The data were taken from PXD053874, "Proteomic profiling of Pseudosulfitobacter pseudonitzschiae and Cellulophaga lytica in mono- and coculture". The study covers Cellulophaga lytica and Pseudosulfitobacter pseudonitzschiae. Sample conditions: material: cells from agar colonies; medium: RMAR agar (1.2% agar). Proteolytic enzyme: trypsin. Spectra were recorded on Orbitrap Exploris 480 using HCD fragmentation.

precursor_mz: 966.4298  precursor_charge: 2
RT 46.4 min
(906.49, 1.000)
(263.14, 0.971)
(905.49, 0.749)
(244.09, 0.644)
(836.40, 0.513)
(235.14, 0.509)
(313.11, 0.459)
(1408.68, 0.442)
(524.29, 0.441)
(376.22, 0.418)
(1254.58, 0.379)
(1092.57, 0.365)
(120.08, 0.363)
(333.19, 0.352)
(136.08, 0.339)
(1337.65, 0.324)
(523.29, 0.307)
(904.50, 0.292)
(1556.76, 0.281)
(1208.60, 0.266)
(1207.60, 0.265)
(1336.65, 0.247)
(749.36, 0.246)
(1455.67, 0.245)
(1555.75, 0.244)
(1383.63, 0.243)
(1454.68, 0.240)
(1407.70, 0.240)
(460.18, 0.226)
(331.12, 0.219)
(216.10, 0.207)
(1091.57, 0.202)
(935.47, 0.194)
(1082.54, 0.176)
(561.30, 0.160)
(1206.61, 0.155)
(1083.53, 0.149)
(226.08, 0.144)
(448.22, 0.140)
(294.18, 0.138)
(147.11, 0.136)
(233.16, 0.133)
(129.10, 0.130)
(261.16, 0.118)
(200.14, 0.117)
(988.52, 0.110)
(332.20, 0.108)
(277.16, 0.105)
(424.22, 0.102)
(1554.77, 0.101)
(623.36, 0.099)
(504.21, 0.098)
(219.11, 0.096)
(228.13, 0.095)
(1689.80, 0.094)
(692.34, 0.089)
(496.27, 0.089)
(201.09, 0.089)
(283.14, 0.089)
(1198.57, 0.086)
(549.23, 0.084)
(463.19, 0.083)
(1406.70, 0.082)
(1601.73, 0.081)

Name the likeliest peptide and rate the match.
NESFAEGDFVSGMLDWK
ID confidence: 99%
Lower-ranked matches: none found

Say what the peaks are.
imm. F (120.08), y1-18 (129.10), y1 (147.11), a2 (216.10), b2-18 (226.08), b2 (244.09), b3-18 (313.11), b3 (331.12), y2 (333.19), y3 (448.22), b4-18 (460.18), b5 (549.23), y4 (561.30), y5 (692.34), y6 (749.36), y7 (836.40), y8 (935.47), y9 (1082.54), y11 (1254.58), y12 (1383.63), y13 (1454.68), y14 (1601.73)

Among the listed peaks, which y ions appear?
y1, y2, y3, y4, y5, y6, y7, y8, y9, y11, y12, y13 and y14.

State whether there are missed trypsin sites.
It has none.